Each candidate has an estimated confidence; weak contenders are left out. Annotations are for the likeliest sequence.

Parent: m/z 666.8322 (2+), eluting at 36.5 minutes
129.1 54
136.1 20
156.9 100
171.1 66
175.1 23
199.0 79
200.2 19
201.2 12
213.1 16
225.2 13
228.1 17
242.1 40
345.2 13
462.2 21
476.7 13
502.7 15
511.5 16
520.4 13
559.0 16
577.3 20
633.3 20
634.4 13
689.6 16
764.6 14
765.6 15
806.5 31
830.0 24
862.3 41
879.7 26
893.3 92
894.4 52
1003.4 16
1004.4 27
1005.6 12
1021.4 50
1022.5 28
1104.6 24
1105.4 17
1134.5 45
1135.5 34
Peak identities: 175.1 -> y1+; 462.2 -> y4+; 577.3 -> y5+; 806.5 -> y7+; 893.3 -> y8+; 1021.4 -> y9+; 511.5 -> y9++; 1134.5 -> y10+; 199.0 -> b2+; 1003.4 -> y9-H2O+; 1004.4 -> y9-NH3+; 171.1 -> a2+; 894.4 -> y8+ 13C; 1005.6 -> y9-NH3+ 13C; 1022.5 -> y9+ 13C; 1135.5 -> y10+ 13C
Likeliest peptide: VVIQSNDDIACR (confidence 0.99)
Formula: C54H93N17O20S
Calculated mass: 1331.6503 Da
Precursor mass error: -0.4 ppm
Organism: Mus musculus

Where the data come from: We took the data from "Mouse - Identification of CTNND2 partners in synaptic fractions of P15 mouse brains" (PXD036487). The sample under study is from Mus musculus. Conditions of this sample: strain: Swiss; material: brain synaptic membrane fraction; time: postnatal day 15. Cleaved with trypsin. Instrument used: Orbitrap Fusion. Fragmentation used: HCD. Expect fragment mass errors of up to 0.5 m/z.